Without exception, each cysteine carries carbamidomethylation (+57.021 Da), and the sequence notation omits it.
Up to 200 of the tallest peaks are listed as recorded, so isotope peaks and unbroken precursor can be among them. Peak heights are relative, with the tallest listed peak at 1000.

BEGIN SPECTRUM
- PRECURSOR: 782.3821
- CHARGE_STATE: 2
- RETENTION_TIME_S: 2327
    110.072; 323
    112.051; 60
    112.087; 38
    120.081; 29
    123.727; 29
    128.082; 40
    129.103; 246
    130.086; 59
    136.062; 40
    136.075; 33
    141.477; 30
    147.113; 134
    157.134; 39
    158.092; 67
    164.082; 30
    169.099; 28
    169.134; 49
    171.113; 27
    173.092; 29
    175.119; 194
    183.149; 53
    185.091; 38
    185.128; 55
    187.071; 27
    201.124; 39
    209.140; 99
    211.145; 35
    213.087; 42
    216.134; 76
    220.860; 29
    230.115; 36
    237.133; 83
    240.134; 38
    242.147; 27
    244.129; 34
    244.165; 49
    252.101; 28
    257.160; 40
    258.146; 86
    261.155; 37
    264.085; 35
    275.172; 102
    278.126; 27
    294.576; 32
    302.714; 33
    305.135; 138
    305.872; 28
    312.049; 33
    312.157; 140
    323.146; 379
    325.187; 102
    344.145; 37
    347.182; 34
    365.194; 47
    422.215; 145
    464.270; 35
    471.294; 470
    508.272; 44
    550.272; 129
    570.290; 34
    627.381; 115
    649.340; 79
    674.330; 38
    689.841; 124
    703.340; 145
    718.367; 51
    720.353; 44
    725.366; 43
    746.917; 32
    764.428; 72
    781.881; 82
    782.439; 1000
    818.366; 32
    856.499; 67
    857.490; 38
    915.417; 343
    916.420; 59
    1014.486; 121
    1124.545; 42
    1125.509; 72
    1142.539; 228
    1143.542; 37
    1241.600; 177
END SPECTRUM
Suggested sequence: NAHVQVPDSNTPER
Match probability: 0.99
Modifications: none
Molecular formula: C64H102N22O24
Theoretical neutral mass: 1562.7437 Da
Intensity explained: 46%
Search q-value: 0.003
From protein: Heterogeneous nuclear ribonucleoprotein K homolog (hrpk-1, P91277)
Location: 80-93
Neutral mass: 1562.750 Da
Cleavage: one end was not made by the enzyme
Order not shown by the fragments: S9-E13
Fragment annotation:
y1	175.119
y6	703.340
y7	818.366
y8	915.417
y9	1014.486
y10	1142.539
y11	1241.600
y12^2	689.841
y13^2	725.366
b3	323.146
b4	422.215
b5	550.272
b6	649.340
y10-H2O	1124.545
y10-NH3	1125.509
b3-H2O	305.135
a2	158.092
internal PD-CO	185.091
internal HV-CO	209.140
internal PD	213.087
internal HV	237.133
internal VPD	312.157
internal QVP	325.187
internal HVQ	365.194
immonium H	110.072
immonium R-NH3	112.087
y8 isotope	916.420
y10 isotope	1143.542

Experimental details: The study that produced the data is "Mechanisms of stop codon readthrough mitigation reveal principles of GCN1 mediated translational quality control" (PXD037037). The study's record names Caenorhabditis elegans and Homo sapiens. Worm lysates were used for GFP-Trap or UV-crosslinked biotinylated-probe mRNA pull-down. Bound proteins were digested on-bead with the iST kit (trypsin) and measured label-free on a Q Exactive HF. Proteolysis was carried out with trypsin. Fragmentation by HCD; spectra measured on Q Exactive HF.